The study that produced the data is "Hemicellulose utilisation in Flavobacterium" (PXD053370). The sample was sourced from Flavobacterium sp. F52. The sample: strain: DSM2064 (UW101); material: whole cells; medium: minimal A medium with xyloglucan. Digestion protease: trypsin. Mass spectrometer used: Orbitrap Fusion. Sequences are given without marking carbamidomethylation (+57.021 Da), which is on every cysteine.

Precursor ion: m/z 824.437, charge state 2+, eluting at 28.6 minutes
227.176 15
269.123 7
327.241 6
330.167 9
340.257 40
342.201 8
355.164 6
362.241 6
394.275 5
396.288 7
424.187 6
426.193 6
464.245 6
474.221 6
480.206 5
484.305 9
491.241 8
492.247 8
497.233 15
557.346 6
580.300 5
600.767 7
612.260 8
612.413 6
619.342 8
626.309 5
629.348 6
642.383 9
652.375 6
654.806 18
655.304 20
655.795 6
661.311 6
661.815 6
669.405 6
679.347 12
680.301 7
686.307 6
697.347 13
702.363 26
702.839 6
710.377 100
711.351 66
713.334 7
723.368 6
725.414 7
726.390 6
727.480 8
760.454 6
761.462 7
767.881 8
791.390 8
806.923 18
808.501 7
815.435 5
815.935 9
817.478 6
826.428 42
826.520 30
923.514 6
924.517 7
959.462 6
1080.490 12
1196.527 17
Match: LILIDTGMGDKQSEK, probability 99%
Modified residues: none
Calculated monoisotopic mass: 1646.8549 Da
Neutral mass: 1646.859 Da
Order taken from the database: I4-D5, T6-M8, G9-D10, Q12-K15
Ions assigned:
m/z 227.18: b2
m/z 330.17: internal IDT
m/z 340.26: b3
m/z 342.20: internal LID
m/z 474.22: y4-NH3
m/z 491.24: y4
m/z 619.34: y5
m/z 654.81: y12^2+
m/z 655.30: y12^2+ 13C
m/z 702.84: y13-NH3^2+
m/z 711.35: y13^2+
m/z 767.88: y14^2+
m/z 791.39: y7
m/z 815.44: prec-H2O^2+
m/z 815.94: prec-NH3^2+
m/z 1080.49: y10